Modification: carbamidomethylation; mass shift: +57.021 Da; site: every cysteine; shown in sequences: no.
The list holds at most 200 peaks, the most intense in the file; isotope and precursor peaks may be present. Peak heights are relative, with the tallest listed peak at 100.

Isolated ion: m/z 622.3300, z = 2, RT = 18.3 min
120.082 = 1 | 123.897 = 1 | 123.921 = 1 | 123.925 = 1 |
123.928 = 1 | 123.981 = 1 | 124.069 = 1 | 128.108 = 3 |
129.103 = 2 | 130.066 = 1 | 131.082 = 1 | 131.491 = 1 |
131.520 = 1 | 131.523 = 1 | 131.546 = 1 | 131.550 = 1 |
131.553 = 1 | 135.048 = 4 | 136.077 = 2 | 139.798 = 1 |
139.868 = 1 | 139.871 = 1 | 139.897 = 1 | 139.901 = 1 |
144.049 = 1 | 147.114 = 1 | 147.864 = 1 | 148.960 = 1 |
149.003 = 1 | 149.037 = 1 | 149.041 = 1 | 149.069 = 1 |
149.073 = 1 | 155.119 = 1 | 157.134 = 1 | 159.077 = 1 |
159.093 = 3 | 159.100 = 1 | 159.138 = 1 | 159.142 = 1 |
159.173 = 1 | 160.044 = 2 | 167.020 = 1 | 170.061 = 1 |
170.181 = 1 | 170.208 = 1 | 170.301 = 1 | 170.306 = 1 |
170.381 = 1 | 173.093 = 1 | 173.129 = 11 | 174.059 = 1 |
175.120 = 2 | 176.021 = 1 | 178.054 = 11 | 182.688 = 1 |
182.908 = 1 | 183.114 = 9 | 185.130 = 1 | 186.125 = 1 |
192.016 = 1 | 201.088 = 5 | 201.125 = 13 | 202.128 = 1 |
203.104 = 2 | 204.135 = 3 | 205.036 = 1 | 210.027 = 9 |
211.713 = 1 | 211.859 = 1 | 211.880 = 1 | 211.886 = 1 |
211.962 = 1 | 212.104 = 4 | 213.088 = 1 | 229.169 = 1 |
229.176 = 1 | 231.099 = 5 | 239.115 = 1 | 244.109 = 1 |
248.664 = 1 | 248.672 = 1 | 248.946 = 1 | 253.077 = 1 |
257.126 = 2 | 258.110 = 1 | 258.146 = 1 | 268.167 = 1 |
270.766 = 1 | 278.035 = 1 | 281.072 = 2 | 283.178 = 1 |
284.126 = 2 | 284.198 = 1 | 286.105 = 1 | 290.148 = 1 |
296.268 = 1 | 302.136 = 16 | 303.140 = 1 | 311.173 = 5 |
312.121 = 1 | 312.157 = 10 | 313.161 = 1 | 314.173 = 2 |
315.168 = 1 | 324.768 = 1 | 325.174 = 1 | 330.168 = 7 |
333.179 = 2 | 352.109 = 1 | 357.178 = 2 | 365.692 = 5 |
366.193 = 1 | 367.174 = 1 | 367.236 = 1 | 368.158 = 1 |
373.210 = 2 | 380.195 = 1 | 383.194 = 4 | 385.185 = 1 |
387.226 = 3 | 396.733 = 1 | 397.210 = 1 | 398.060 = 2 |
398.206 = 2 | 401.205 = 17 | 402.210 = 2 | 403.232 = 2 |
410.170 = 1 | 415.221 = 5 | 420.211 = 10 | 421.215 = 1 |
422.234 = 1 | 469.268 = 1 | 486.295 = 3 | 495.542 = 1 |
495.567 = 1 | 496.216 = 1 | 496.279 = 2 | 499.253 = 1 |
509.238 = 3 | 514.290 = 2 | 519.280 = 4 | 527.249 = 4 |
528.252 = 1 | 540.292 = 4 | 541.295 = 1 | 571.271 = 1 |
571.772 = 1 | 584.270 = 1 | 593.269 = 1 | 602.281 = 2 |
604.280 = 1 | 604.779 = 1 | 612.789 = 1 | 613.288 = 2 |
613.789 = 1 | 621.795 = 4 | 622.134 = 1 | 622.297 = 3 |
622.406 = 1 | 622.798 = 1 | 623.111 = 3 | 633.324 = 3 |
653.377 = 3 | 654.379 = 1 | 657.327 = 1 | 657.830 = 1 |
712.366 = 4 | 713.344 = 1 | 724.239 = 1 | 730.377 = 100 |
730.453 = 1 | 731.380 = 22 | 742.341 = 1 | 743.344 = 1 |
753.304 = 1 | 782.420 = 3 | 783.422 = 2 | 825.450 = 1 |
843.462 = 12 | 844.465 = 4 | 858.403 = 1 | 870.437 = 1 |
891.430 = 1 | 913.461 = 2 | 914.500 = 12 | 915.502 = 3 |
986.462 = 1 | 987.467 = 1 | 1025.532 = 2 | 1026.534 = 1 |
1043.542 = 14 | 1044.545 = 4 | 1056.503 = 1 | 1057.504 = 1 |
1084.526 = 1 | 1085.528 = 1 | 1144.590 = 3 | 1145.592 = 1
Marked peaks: 147.114 (y1 +K) | 204.135 (y2 +G) | 333.179 (y3 +E) | 420.211 (y4 +S) | 519.280 (y5 +V) | 633.324 (y6 +N) | 730.377 (y7 +P) | 365.692 (y7²⁺) | 843.462 (y8 +I) | 422.234 (y8²⁺) | 914.500 (y9 +A) | 1043.542 (y10 +E) | 1144.590 (y11 +T) | 201.125 (b2 +VT) | 330.168 (b3 +E) | 401.205 (b4 +A) | 514.290 (b5 +I) | 129.103 (y1-H2O) | 186.125 (y2-H2O) | 315.168 (y3-H2O) | 712.366 (y7-H2O) | 713.344 (y7-NH3) | 357.178 (y7-NH3²⁺) | 825.450 (y8-H2O) | 1025.532 (y10-H2O) | 183.114 (b2-H2O) | 312.157 (b3-H2O) | 383.194 (b4-H2O) | 496.279 (b5-H2O) | 173.129 (a2) | 373.210 (a4) | 486.295 (a5) | 157.134 (internal-AI-CO) | 173.093 (internal-EA-CO) | 185.130 (internal-AI) | 201.088 (internal-EA) | 203.104 (internal-TE-CO) | 212.104 (internal-PN) | 213.088 (internal-TE-H2O) | 231.099 (internal-TE) | 284.126 (internal-TEA-H2O) | 302.136 (internal-TEA) | 311.173 (internal-PNV) | 314.173 (internal-EAI) | 398.206 (internal-PNVS) | 415.221 (internal-TEAI) | 527.249 (internal-PNVSE) | 584.270 (internal-PNVSEG) | 202.128 (b2 M+1) | 303.140 (internal-TEA M+1) | 313.161 (b3-H2O M+1) | 366.193 (y7²⁺ M+1) | 402.210 (b4 M+1) | 421.215 (y4 M+1) | 528.252 (internal-PNVSE M+1) | 731.380 (y7 M+1) | 844.465 (y8 M+1) | 915.502 (y9 M+1) | 1026.534 (y10-H2O M+1) | 1044.545 (y10 M+1) | 1145.592 (y11 M+1)
First choice: VTEAIPNVSEGK
Confidence: 0.99
Modifications: none; Calculated monoisotopic mass: 1242.6456 Da; Bonds covered: 11 of 11; Termini: one end was not made by the enzyme

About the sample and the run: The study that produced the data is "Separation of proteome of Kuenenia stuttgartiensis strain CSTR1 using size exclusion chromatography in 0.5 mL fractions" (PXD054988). Origin (species): Candidatus Kuenenia stuttgartensis. Conditions of this sample: run type: fraction series; strain: CSTR1; material: cell extract; extract: size exclusion fraction F17 (0.5 mL); fraction: F17. The peptides come from proteins digested with trypsin. Recorded with HCD fragmentation (instrument: Orbitrap Fusion).